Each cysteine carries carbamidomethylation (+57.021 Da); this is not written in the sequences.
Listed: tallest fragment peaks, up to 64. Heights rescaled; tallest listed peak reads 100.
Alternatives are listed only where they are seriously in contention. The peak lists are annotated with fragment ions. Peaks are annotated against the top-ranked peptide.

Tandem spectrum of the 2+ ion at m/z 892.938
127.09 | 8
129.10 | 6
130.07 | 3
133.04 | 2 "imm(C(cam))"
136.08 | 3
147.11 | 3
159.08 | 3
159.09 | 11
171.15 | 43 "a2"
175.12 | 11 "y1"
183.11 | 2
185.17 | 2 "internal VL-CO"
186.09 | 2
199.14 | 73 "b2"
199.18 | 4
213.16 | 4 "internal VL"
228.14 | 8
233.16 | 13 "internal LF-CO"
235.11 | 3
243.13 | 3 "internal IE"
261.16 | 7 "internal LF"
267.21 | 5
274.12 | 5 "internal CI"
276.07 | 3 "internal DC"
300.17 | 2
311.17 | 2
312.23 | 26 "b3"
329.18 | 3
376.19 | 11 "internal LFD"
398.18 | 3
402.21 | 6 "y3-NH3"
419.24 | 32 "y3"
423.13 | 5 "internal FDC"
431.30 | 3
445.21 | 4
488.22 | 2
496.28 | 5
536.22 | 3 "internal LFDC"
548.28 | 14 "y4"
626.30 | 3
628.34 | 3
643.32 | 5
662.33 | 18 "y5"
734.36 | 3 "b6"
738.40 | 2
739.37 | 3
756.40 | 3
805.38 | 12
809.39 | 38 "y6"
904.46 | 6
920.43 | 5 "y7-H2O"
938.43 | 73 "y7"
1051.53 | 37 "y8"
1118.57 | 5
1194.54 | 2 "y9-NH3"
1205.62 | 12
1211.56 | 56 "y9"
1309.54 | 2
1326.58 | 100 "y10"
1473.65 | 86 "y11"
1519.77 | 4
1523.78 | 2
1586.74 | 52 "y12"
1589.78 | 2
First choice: VVLFDCIEFNEPFR - very strong
Monoisotopic mass: 1783.8603 Da | Intensity explained: 83% | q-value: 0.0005

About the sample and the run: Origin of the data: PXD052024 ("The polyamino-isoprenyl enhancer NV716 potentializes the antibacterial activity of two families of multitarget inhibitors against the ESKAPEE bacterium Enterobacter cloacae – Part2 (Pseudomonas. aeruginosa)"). The biological material was derived from Pseudomonas aeruginosa BWHPSA046. Experimental condition: strain: PAO1; material: total cell lysate; extract: streptavidin enrichment of desthiobiotin-clicked proteins. Digestion protease: trypsin. What were the spectra measured on? Q Exactive Plus. Fragments with a clear isotope pattern were recalculated as singly charged ions.